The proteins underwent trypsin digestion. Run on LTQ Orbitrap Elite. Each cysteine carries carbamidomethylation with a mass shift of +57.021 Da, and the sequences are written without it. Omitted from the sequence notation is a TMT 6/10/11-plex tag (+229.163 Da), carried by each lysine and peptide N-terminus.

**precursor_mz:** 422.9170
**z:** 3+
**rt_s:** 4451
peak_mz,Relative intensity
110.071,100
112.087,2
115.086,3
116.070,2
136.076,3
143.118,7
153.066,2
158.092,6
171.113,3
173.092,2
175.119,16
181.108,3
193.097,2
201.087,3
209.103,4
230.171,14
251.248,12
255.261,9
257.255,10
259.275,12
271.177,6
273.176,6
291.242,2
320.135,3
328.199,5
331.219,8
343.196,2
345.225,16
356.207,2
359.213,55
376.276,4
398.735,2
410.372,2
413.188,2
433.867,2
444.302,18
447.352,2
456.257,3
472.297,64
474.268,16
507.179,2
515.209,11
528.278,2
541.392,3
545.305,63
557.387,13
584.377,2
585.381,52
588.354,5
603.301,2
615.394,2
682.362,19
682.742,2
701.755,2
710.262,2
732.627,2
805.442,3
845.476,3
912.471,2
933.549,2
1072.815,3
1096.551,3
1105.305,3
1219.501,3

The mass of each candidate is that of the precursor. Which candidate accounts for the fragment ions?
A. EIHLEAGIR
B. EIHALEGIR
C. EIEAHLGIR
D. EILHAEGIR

Pick D, EILHAEGIR. Count of matched b and y ions: 5 for A, 5 for B, 4 for C and 8 for D.

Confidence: 99%
Labelled peaks: 110.071: imm(H), 112.087: imm(R-NH3), 143.118: int(GI-CO), 158.092: y1-NH3, 171.113: int(GI), 173.092: int(AE-CO), 175.119: y1, 181.108: int(HA-CO), 201.087: int(AE), 209.103: int(HA), 230.171: tag ion, 271.177: y2-NH3, 328.199: y3-NH3, 331.219: a1, 345.225: y3, 359.213: b1, 444.302: a2, 456.257: y4-H2O, 472.297: b2, 474.268: y4, 528.278: y5-NH3, 545.305: y5, 557.387: a3, 585.381: b3, 682.362: y6